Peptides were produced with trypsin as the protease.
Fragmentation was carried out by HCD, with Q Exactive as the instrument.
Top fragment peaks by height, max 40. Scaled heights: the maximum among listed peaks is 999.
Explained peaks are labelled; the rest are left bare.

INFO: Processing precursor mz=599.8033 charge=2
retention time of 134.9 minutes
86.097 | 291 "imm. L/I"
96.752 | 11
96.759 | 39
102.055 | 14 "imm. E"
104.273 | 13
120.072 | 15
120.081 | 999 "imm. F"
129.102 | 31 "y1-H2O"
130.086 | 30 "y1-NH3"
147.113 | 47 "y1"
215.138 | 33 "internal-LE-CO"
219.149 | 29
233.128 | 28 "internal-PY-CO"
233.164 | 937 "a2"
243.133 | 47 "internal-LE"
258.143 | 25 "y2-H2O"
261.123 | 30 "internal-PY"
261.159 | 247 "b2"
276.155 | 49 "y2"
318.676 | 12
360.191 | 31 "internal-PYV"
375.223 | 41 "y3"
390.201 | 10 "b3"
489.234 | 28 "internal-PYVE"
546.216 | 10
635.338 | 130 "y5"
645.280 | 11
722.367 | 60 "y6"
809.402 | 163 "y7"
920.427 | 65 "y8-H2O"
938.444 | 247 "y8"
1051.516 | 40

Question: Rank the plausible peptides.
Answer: FLESSPYVEK - near certain